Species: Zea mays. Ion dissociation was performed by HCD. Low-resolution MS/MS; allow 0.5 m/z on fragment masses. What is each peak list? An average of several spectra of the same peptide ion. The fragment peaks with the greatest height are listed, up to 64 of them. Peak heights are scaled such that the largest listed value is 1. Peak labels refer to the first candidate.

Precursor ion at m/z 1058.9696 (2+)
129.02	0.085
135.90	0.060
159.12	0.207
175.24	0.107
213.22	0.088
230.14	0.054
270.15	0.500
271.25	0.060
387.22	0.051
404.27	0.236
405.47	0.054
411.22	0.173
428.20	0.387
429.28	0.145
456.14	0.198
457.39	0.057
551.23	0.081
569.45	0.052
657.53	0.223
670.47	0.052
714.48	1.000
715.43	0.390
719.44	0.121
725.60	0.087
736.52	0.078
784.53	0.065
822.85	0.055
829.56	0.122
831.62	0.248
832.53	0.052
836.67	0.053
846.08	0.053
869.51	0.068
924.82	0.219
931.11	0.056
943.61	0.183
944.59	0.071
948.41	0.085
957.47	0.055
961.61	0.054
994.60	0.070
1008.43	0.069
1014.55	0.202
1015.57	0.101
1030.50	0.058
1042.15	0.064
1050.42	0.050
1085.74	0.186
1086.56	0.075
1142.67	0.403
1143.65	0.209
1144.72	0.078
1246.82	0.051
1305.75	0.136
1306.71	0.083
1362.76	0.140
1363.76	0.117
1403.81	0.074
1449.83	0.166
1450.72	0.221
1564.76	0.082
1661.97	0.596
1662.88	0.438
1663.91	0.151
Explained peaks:
y1 +R: 175.24
y3 +TQ: 404.27
y6 +PGV: 657.53
y7 +G: 714.48
y8 +D: 829.56
y9 +N: 943.61
y11 +AA: 1085.74
y12 +G: 1142.67
y13 +Y: 1305.75
y14 +G: 1362.76
y15 +S: 1449.83
y15²⁺: 725.60
y16 +D: 1564.76
y17 +P: 1661.97
y17²⁺: 831.62
y18²⁺ +W: 924.82
y20²⁺ +PD: 1030.50
b3 +GPD: 270.15
b4 +W: 456.14
b14: 1403.81
y3-NH3: 387.22
b9-H2O: 957.47
a8: 784.53
y10 or b10-H2O: 1014.55
imm W: 159.12
y3 isotope: 405.47
y7 isotope: 715.43
y9 isotope: 944.59
y12 isotope: 1143.65
y13 isotope: 1306.71
y14 isotope: 1363.76
y17 isotope: 1662.88
Best candidate: GPDWPDSGYGAANDGPGVTQR
Reliability: firm
Stretches of unproven order: P2-D3, P16-V18, T19-Q20